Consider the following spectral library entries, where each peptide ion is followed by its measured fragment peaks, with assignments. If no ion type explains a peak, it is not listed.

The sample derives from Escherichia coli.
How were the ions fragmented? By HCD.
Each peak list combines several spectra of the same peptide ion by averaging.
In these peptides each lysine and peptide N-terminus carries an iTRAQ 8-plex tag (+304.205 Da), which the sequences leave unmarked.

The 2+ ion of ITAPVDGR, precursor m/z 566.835
158.09 ; intensité 1487 "y1-NH3"
175.12 ; intensité 4084 "y1"
215.11 ; intensité 693 "y2-NH3"
232.14 ; intensité 9999 "y2"
305.21 ; intensité 2289 "tag ion"
418.29 ; intensité 2110 "b1"
526.26 ; intensité 825 "y5-NH3"
543.29 ; intensité 1181 "y5"
590.38 ; intensité 1001 "b3"
614.32 ; intensité 900 "y6"
715.37 ; intensité 2817 "y7"
901.52 ; intensité 539 "b6"
Confidence in the match: 99%

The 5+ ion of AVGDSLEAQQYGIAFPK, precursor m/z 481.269
101.07 ; intensité 2654 "imm Q"
102.06 ; intensité 1976 "imm E"
136.08 ; intensité 3632 "imm Y"
143.12 ; intensité 1487 "GI-CO internal"
171.11 ; intensité 823 "GI internal"
200.10 ; intensité 1269 "AQ internal"
221.09 ; intensité 529 "YG internal"
242.15 ; intensité 1116 "GIA internal"
243.13 ; intensité 602 "LE internal"
257.13 ; intensité 624 "QQ internal"
260.09 ; intensité 454 "GDS internal"
274.69 ; intensité 9999 "y2^2"
305.21 ; intensité 1711 "tag ion"
328.16 ; intensité 744 "AQQ internal"
348.26 ; intensité 454 "a1"
349.15 ; intensité 324 "QYG internal"
376.25 ; intensité 9818 "b1"
451.32 ; intensité 6347 "y1"
475.32 ; intensité 2041 "b2"
532.34 ; intensité 624 "b3"
548.37 ; intensité 7709 "y2"
647.37 ; intensité 1930 "b4"
716.39 ; intensité 1571 "b5-H2O"
734.40 ; intensité 2302 "b5"
735.39 ; intensité 721 "b5 13C"
829.47 ; intensité 612 "b6-H2O"
847.48 ; intensité 773 "b6"
976.52 ; intensité 1070 "b7"
Confidence in the match: 99%